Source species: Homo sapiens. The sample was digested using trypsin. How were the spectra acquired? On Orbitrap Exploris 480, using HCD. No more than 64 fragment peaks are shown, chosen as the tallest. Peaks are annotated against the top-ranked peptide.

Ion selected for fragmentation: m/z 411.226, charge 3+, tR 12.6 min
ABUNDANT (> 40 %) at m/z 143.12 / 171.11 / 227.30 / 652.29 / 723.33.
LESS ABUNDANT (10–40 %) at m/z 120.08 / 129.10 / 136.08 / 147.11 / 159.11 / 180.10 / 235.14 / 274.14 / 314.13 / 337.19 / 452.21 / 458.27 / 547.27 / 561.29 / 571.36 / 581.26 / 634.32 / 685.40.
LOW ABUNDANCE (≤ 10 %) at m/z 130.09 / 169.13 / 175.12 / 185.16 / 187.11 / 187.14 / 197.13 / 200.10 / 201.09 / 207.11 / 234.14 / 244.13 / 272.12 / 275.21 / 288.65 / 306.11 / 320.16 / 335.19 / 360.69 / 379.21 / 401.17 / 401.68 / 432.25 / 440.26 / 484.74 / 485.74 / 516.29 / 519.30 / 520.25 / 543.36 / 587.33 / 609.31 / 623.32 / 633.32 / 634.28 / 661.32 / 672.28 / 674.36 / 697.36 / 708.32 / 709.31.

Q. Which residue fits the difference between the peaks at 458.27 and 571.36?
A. Between the peaks lies a gap of 113.09, matching leucine or isoleucine (L/I), for which the residue mass is 113.08.

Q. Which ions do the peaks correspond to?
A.
147.11  y1 +K
234.14  y2 +S
335.19  y3 +T
547.27  y5 +PD
274.14  y5²⁺
661.32  y6 +N
458.27  b4
571.36  b5 +I
685.40  b6 +N
129.10  y1-H2O
130.09  y1-NH3
440.26  b4-H2O
543.36  a5

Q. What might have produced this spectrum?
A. SRITINPDTSK (prob. 99%)

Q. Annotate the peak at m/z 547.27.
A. The peak at m/z 547.27 is the ion y5, which here means the last 5 residues (PDTSK), charge 1+.

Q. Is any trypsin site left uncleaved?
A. n = 1; after R2.

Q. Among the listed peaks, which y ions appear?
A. y1, y2, y3, y5 and y6.